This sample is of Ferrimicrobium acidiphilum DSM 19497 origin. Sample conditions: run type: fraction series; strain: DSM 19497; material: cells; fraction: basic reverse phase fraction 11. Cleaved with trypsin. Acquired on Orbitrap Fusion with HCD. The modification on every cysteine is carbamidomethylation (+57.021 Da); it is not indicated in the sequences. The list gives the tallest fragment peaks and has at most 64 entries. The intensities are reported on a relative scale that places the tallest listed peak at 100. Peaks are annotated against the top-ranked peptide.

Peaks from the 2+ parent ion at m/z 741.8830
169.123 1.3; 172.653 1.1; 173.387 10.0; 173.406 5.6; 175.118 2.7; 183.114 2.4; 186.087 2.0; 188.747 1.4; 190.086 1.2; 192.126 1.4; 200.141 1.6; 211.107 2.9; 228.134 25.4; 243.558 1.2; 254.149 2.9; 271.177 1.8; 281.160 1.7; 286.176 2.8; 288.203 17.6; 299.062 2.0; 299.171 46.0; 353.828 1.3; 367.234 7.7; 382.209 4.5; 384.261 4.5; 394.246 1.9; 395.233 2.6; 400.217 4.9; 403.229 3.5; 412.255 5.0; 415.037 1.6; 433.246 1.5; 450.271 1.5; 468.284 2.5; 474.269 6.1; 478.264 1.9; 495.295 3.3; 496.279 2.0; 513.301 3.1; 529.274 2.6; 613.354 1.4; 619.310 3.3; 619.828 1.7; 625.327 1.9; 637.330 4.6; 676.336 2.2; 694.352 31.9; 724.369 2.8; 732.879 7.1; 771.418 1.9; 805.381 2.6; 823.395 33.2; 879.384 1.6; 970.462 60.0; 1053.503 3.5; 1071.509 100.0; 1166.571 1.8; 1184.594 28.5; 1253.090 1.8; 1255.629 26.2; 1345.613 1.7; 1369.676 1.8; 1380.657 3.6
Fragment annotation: y1 (175.118) | y2 (288.203) | y3 (403.229) | y4 (474.269) | y5 (637.330) | y6 (694.352) | y7 (823.395) | y8 (970.462) | y9 (1071.509) | y10 (1184.594) | y11 (1255.629) | y12 (1369.676) | b2 (228.134) | b3 (299.171) | b4 (412.255) | b5 (513.301) | y6-18 (676.336) | y7-18 (805.381) | y9-18 (1053.503) | b2-17 (211.107) | b3-18 (281.160) | b4-18 (394.246) | b4-17 (395.233) | b5-18 (495.295) | b5-17 (496.279) | a2 (200.141) | a3 (271.177) | a4 (384.261) | p-18^2+ (732.879) | internal NA (186.087) | internal ALT (286.176) | internal NALT (400.217) | internal ALTF (433.246)
First choice: LNALTFEGYADLR [99%]
Mods: none
Error: +0.0 ppm
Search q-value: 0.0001
From protein: 1,2-epoxyphenylacetyl-CoA isomerase (paaG2, A0A0D8FQ71)
Location: 36-48
Species: Ferrimicrobium acidiphilum
Residues whose order the peaks leave open: none